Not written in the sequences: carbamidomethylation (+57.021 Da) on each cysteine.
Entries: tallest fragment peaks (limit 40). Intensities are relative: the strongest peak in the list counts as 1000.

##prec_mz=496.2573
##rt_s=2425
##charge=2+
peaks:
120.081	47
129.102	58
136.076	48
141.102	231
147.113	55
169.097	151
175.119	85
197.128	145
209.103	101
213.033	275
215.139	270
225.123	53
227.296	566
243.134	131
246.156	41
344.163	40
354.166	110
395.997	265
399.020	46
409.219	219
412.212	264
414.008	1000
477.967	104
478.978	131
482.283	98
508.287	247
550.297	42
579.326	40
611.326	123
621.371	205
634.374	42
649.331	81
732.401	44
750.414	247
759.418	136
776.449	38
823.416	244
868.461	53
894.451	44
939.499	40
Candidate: PAPM[Oxidation]VFWK
Reliability: 0.80
Lower-ranked matches: PAP[Oxidation]MVFWK, probability 0.10; PAPMVFW[Oxidation]K, probability 0.05
Protein match: OX-2 membrane glycoprotein (CD200, P41217) | Species: Homo sapiens | Neutral mass: 990.500 Da
Fragment annotation for the leading candidate: imm F at 120.081, y(1)-H2O at 129.102, a(2) at 141.102, y(1) at 147.113, b(2) at 169.097, y(6) 2+ at 412.212, y(4) at 579.326, y(6)-CH4SO at 759.418, y(6) at 823.416, y(7) at 894.451

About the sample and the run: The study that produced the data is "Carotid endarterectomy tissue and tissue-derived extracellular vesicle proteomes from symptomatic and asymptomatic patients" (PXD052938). Organism of origin: Homo sapiens. Carotid endarterectomy specimens from symptomatic and asymptomatic patients were dissected into the maximally diseased plaque zone and adjacent marginal zones. Extracellular vesicles were isolated from each region and profiled by label-free proteomics alongside a subset of intact tissues. The aim is to see how the plaque vesicle proteome differs by symptom status and tissue region. Peptides were produced with trypsin as the protease. The instrument in this experiment was Orbitrap Exploris 480; ions were fragmented by HCD.